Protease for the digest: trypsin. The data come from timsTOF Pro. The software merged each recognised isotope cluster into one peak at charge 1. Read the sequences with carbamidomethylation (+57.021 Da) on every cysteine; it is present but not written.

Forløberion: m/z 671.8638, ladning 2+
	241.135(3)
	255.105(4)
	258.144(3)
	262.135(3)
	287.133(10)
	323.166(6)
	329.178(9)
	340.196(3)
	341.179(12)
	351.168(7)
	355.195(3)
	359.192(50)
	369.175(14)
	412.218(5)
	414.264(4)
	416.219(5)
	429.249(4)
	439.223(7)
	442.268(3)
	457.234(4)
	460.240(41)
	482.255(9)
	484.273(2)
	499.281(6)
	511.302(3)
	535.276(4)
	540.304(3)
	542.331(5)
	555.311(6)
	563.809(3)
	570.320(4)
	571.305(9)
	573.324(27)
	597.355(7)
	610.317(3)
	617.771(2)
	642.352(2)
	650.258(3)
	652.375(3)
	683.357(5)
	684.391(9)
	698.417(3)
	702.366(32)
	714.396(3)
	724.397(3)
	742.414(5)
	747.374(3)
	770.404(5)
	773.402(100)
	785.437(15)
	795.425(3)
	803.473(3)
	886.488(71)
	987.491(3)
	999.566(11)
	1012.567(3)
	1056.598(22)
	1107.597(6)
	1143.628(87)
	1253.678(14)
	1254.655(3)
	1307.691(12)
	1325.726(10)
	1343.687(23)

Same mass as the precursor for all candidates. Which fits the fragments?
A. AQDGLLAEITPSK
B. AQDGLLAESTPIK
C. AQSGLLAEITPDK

Answer: C
b and y ions with a match: 1 for A, 1 for B and 14 for C.

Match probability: 99%
Fragment annotation:
258.144	internal SGL
262.135	y2
287.133	b3
341.179	y3-H2O
359.192	y3
439.223	b5-H2O
457.234	b5
460.240	y4
542.331	a6
555.311	y5-H2O
563.809	y11-NH3^2
570.320	b6
573.324	y5
702.366	y6
742.414	a8
770.404	b8
773.402	y7
886.488	y8
999.566	y9
1056.598	y10
1143.628	y11
1253.678	y12-H2O
1254.655	y12-NH3